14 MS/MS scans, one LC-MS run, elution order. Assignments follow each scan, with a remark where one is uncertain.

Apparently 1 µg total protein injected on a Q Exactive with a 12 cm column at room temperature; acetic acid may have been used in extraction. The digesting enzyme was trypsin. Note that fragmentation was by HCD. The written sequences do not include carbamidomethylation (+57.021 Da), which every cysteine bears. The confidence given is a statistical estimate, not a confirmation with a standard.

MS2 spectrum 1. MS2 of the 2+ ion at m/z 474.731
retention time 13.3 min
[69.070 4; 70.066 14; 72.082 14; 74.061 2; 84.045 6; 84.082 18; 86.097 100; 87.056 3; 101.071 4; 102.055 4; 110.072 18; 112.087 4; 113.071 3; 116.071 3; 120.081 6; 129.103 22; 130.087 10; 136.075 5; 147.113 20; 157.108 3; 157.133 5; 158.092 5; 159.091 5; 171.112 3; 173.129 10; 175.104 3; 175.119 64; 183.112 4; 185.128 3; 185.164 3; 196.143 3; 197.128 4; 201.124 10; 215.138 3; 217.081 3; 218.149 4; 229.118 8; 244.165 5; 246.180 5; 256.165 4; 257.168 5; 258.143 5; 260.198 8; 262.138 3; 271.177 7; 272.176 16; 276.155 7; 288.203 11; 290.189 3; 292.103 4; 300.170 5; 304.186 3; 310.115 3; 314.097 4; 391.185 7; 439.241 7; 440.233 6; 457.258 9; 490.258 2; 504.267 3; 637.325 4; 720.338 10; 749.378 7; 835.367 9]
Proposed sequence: IDSEIDEK
Probability: 99%
Assignments:
* 86.097 = imm L/I
* 129.103 = y_1-H2O
* 147.113 = y_1
* 84.082 = imm K-NH3
* 720.338 = y_6
* 201.124 = a_2
* 130.087 = y_1-NH3
* 835.367 = y_7
* 229.118 = b_2
* 391.185 = y_3
* 276.155 = y_2
* 84.045 = imm E-H2O
* 258.143 = y_2-H2O
* 102.055 = imm E
* 504.267 = y_4

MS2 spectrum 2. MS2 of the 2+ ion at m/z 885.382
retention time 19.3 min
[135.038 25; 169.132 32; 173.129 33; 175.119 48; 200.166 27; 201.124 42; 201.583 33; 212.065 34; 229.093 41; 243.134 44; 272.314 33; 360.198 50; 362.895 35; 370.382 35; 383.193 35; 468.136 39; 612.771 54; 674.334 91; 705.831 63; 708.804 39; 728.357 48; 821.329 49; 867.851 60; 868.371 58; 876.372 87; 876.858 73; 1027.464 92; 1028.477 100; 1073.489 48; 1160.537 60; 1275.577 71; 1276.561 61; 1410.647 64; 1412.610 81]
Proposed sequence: NNQHDSHFDQWGQR via the M+1 peak
Probability: 98%
Assignments:
* 674.334 = y_5
* 876.372 = precursor-NH3++
* 1412.610 = y_11
* 1160.537 = y_9
* 360.198 = y_3
* 1073.489 = y_8
* 175.119 = y_1
* 229.093 = b_2
* 212.065 = b_2-NH3

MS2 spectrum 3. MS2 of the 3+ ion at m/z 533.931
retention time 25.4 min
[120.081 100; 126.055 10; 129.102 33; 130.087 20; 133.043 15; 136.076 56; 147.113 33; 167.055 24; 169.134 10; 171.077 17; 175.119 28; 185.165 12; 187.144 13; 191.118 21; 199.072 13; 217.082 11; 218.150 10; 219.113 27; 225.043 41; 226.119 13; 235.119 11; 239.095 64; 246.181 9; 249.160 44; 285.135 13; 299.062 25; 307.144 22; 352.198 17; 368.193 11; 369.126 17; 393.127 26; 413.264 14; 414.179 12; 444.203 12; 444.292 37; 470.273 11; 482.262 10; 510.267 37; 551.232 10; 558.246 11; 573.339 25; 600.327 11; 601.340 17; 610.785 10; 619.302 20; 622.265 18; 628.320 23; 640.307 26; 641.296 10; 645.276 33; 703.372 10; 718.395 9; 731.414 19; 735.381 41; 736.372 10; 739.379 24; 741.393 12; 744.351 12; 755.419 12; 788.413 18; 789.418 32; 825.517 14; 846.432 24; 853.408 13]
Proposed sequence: LTHFEINVSNHCK via the M+1 peak
Probability: 99%
Assignments:
* 120.081 = imm F
* 129.102 = y_1-H2O
* 147.113 = y_1
* 645.276 = y_5
* 307.144 = y_2
* 130.087 = y_1-NH3
* 352.198 = b_3
* 133.043 = imm C(cam)
* 187.144 = a_2
* 444.203 = y_3
* 414.179 = internal-HFE
* 741.393 = b_6
* 744.351 = y_6
* 558.246 = y_4

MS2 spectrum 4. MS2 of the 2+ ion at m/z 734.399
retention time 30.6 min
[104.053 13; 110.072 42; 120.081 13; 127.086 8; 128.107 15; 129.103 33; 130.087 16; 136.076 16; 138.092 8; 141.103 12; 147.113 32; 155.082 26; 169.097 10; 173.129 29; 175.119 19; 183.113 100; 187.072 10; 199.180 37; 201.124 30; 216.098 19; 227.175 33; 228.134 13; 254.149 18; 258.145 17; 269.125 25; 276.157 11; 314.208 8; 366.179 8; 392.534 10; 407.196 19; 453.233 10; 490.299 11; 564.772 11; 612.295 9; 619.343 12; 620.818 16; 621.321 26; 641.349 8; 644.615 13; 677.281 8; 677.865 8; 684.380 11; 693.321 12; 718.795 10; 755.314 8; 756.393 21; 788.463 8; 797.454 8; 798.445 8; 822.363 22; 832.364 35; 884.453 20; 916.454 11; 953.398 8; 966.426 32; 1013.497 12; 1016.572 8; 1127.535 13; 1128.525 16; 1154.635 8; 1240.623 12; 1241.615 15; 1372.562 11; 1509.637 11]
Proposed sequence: IILN[Deamidated]EQHETTIR
Probability: 95%
Assignments:
* 110.072 = imm H
* 199.180 = a_2
* 227.175 = b_2
* 621.321 = y_10++
* 756.393 = y_6
* 884.453 = y_7
* 175.119 = y_1
* 1128.525 = y_9
* 1241.615 = y_10
* 1013.497 = y_8
* 619.343 = y_5
* 564.772 = y_9++
* 490.299 = y_4
* 612.295 = y_10-H2O++
* 677.865 = y_11++

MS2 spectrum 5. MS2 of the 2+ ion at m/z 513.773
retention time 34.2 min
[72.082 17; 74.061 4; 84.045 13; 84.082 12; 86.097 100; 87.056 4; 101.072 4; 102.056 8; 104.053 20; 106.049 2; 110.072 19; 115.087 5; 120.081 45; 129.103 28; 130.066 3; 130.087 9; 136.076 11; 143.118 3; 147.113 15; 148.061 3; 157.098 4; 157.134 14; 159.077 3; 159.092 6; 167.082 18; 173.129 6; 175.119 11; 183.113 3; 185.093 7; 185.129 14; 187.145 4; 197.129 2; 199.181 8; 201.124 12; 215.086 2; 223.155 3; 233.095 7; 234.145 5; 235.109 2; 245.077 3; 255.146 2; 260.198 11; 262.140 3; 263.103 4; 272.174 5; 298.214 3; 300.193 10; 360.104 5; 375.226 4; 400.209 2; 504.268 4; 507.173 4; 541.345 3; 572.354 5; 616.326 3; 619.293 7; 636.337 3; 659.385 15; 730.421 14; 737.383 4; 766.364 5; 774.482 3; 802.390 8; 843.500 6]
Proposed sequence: unassigned

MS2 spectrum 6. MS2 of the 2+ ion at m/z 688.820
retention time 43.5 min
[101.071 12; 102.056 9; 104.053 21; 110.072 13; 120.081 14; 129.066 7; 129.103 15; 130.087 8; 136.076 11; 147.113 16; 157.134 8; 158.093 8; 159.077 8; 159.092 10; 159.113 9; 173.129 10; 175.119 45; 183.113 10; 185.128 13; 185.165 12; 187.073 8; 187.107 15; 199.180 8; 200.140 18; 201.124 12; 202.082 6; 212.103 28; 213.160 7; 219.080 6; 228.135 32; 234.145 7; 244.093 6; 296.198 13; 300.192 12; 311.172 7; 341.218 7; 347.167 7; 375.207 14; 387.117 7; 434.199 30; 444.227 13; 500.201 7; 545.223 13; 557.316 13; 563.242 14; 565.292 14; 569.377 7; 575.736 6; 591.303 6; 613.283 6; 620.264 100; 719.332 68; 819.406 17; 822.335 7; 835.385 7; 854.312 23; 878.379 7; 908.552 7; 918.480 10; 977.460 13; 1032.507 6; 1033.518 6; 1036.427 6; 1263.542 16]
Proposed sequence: MDPNVDLEDISK via the M+1 peak
Probability: 65%
Alternative assignments: MDPN[Deamidated]VDLEDISK (confidence 25%)
Assignments under the best match:
* 104.053 = imm M
* 819.406 = y_7
* 147.113 = y_1
* 129.103 = y_1-H2O
* 565.292 = y_10++
* 918.480 = y_8
* 102.056 = imm E
* 130.087 = y_1-NH3
* 234.145 = y_2
* 219.080 = a_2
* 591.303 = y_5

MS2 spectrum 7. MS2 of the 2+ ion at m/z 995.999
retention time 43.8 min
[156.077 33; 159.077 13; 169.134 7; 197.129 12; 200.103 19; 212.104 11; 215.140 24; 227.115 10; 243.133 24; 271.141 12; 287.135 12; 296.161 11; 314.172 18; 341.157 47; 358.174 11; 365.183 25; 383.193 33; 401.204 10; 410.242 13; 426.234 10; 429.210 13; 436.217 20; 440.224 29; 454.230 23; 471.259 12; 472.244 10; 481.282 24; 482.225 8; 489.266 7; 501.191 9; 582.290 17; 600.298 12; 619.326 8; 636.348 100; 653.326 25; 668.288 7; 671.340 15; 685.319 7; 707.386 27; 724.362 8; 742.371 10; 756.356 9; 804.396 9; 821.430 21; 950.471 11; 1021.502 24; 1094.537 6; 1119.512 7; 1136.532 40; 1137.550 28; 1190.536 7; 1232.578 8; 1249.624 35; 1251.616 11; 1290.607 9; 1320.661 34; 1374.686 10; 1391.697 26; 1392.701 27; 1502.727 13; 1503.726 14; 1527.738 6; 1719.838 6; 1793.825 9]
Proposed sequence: ELASAQAALDAENAPVVNAH
Probability: 99%
Assignments:
* 636.348 = y_6
* 341.157 = y_3
* 1136.532 = y_11
* 1249.624 = y_12
* 1320.661 = y_13
* 156.077 = y_1
* 383.193 = b_4-H2O
* 440.224 = y_4
* 707.386 = y_7
* 1392.701 = y_14 isotope
* 1391.697 = y_14
* 653.326 = b_7-H2O
* 481.282 = internal-PVVNA
* 243.133 = b_2
* 215.140 = a_2
* 1021.502 = y_10
* 454.230 = b_5-H2O
* 821.430 = y_8
* 200.103 = internal-AQ
* 314.172 = b_3
* 582.290 = b_6-H2O
* 671.340 = b_7
* 1503.726 = y_15-NH3 isotope
* 410.242 = internal-PVVN
* 159.077 = internal-AS
* 1502.727 = y_15-NH3
* 287.135 = internal-SAQ
* 600.298 = b_6
* 197.129 = internal-PV
* 271.141 = internal-AQA
* 296.161 = b_3-H2O
* 358.174 = internal-ASAQ
* 950.471 = y_9
* 472.244 = b_5
* 1374.686 = y_14-NH3
* 227.115 = y_2
* 742.371 = b_8
* 401.204 = b_4
* 804.396 = y_8-NH3
* 724.362 = b_8-H2O
* 619.326 = y_6-NH3
* 1232.578 = y_12-NH3
* 1119.512 = y_11-NH3
* 169.134 = internal-PV-CO

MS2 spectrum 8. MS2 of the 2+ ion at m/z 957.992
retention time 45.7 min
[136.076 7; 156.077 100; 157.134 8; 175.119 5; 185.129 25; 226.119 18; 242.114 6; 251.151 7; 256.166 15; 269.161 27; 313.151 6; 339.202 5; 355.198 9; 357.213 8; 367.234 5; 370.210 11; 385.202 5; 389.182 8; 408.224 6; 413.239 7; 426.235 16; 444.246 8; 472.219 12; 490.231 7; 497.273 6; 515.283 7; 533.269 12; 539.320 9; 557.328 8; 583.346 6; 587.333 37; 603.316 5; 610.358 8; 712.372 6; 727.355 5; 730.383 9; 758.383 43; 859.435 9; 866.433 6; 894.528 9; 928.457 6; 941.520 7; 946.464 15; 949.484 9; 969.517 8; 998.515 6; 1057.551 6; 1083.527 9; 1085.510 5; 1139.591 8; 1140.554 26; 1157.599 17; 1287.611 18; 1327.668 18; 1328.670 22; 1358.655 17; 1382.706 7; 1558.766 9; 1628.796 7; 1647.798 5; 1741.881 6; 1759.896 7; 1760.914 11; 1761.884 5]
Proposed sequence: LAATSLAFGHSTPQYTLH
Probability: 99%
Assignments:
* 156.077 = y_1
* 758.383 = y_6
* 269.161 = y_2
* 1140.554 = y_10
* 185.129 = b_2
* 1287.611 = y_11
* 226.119 = internal-PQ
* 1157.599 = b_12
* 1358.655 = y_12
* 426.235 = b_5-H2O
* 256.166 = b_3
* 946.464 = y_8
* 533.269 = y_4
* 370.210 = y_3
* 859.435 = y_7
* 949.484 = precursor-NH3++
* 1083.527 = y_9
* 539.320 = b_6-H2O
* 1558.766 = y_14
* 610.358 = b_7-H2O
* 389.182 = internal-PQY
* 444.246 = b_5
* 157.134 = a_2
* 1139.591 = b_12-H2O
* 969.517 = b_10
* 557.328 = b_6
* 357.213 = b_4
* 136.076 = imm Y
* 251.151 = y_2-H2O
* 490.231 = internal-TPQY
* 1628.796 = b_16-H2O
* 1382.706 = b_14
* 1759.896 = b_17
* 941.520 = a_10
* 928.457 = y_8-H2O
* 1741.881 = b_17-H2O
* 339.202 = b_4-H2O
* 603.316 = internal-PQYTL

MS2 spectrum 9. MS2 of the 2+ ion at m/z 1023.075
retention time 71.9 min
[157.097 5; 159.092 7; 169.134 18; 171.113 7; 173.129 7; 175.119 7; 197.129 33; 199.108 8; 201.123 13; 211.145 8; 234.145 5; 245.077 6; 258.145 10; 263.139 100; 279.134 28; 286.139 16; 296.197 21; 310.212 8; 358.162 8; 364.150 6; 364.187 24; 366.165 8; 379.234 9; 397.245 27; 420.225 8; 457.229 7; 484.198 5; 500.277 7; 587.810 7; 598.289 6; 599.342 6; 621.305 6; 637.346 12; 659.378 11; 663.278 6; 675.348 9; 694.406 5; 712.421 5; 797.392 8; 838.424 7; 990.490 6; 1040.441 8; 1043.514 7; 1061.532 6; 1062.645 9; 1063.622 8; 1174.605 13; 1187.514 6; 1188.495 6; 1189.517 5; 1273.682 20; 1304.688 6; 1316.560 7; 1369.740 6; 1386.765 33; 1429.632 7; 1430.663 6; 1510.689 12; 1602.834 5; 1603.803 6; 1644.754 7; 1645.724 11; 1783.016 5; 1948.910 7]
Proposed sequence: VFEGNKPTTSIVLPVVTPF
Probability: 90%
Assignments:
* 263.139 = y_2
* 1386.765 = b_13
* 397.245 = internal-PVVT
* 364.187 = y_3
* 296.197 = internal-PVV
* 1273.682 = b_12
* 1174.605 = b_11
* 637.346 = b_12++
* 659.378 = y_6
* 675.348 = b_6
* 310.212 = internal-VLP
* 587.810 = b_11++
* 1043.514 = b_10-H2O
* 1061.532 = b_10
* 1369.740 = b_13-NH3
* 599.342 = internal-PTTSIV
* 1783.016 = b_17

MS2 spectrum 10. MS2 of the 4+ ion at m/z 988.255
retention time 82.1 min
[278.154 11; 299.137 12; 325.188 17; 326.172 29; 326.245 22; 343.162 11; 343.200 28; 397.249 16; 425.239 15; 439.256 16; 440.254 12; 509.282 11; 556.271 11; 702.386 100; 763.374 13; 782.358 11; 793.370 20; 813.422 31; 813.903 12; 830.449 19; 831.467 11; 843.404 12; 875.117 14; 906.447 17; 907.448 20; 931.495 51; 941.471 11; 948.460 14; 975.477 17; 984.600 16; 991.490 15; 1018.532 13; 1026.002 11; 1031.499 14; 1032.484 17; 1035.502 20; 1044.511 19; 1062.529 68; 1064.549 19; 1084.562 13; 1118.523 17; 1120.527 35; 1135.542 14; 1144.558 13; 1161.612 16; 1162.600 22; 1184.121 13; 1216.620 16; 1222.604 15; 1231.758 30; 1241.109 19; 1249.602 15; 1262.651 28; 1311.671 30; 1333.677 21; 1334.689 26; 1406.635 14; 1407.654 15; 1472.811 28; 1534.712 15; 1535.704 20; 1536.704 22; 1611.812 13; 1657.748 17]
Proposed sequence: QTLISSGVAEDNLQTHFASSISAASVATVMTQPLDVMK via the M+2 peak
Probability: 80%
Alternative assignments: QTLISSGVAEDN[Deamidated]LQTHFASSISAASVATVMTQPLDVMK via the M+1 peak (confidence 5%); something else (confidence 15%)
Assignments under the best match:
* 702.386 = y_6
* 1062.529 = y_9
* 931.495 = y_8
* 813.422 = y_7-NH3
* 326.172 = b_3-NH3
* 1262.651 = y_11
* 343.200 = b_3
* 1334.689 = b_27-H2O++
* 1333.677 = y_12
* 1035.502 = b_20-NH3++
* 830.449 = y_7
* 1044.511 = y_9-H2O
* 325.188 = b_3-H2O
* 439.256 = b_4-NH3
* 1161.612 = y_10
* 425.239 = internal-PLDV
* 991.490 = b_19-H2O++
* 1249.602 = b_25-H2O++
* 948.460 = b_18-NH3++
* 1135.542 = b_22-NH3++
* 1018.532 = y_20++
* 1144.558 = y_10-NH3
* 440.254 = internal-TQPL
* 343.162 = internal-DNL
* 278.154 = y_2

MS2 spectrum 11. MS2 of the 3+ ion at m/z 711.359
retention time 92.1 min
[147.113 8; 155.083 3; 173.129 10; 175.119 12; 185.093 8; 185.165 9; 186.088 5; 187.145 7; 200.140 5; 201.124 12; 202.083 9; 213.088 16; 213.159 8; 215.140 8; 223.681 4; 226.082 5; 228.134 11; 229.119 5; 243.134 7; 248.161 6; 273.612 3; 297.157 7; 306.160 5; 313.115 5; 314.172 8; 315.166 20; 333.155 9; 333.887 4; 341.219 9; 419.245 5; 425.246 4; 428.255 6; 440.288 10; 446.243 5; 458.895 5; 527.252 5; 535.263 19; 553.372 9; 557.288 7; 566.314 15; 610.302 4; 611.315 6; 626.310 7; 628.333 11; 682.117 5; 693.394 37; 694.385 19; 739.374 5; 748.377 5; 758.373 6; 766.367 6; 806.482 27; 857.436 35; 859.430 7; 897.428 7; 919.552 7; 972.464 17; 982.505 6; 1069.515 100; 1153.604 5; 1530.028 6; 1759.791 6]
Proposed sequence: NSILEAFSSLPDYQFLMR via the M+1 peak
Probability: 99%
Assignments:
* 1069.515 = y_8
* 857.436 = y_6
* 315.166 = b_3
* 535.263 = y_8++
* 972.464 = y_7
* 213.088 = internal-PD
* 566.314 = y_4
* 175.119 = y_1
* 201.124 = internal-SI
* 628.333 = b_6
* 173.129 = internal-SI-CO
* 202.083 = b_2
* 314.172 = internal-LEA
* 215.140 = internal-LE-CO
* 185.093 = internal-PD-CO
* 243.134 = internal-LE
* 297.157 = b_3-H2O
* 557.288 = b_5
* 626.310 = y_10-H2O++
* 428.255 = b_4
* 758.373 = b_7-NH3
* 419.245 = y_3
* 306.160 = y_2

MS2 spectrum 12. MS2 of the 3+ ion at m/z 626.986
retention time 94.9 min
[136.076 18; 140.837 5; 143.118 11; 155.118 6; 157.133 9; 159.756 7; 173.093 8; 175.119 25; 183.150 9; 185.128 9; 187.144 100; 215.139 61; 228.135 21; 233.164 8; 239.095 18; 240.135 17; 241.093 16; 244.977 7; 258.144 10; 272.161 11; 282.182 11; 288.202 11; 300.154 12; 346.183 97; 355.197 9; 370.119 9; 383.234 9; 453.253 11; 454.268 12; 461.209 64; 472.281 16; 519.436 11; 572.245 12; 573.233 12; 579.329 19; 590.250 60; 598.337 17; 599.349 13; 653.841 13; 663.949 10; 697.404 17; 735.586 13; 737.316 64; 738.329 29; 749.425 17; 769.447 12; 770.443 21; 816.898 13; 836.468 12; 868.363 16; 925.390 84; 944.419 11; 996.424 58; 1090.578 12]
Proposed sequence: TLVSALANLAGMFEN[Deamidated]GNR
Probability: 98%
Assignments:
* 187.144 = a_2
* 346.183 = y_3
* 925.390 = y_8
* 737.316 = y_6
* 461.209 = y_4
* 215.139 = b_2
* 590.250 = y_5
* 996.424 = y_9
* 175.119 = y_1
* 770.443 = b_8
* 228.135 = internal-NL
* 240.135 = internal-VSA-H2O
* 868.363 = y_7
* 472.281 = b_5
* 573.233 = y_5-NH3
* 572.245 = y_5-H2O
* 454.268 = b_5-H2O
* 272.161 = internal-SAL
* 258.144 = internal-VSA
* 157.133 = internal-AL-CO
* 185.128 = internal-AL
* 383.234 = b_4-H2O

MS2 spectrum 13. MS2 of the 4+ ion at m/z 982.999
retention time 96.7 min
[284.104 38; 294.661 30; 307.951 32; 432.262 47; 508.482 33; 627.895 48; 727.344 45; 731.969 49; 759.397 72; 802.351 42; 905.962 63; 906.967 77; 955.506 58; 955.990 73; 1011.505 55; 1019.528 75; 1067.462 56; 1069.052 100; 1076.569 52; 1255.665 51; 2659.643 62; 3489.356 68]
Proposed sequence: AFWNSDVSVQADVATSLVQVANALGANHTTTPTEWVK via the M+1 peak
Probability: 60%
Alternative assignments: something else (confidence 40%)
Assignments:
* 1069.052 = y_20++
* 1019.528 = y_19++
* 759.397 = y_6
* 905.962 = y_17++
* 955.506 = y_18++
* 432.262 = y_3
* 802.351 = b_7-H2O

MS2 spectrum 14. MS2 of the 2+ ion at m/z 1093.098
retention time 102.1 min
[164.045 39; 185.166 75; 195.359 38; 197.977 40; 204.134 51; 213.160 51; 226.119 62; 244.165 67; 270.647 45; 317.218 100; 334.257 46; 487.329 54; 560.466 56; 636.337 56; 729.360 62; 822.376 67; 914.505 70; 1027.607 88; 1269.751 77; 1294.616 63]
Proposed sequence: VPSPQEFMQLIDAQLAVLGK via the M+1 peak
Probability: 55%
Alternative assignments: something else (confidence 45%)
Assignments:
* 317.218 = y_3
* 1027.607 = y_10
* 487.329 = y_5
* 204.134 = y_2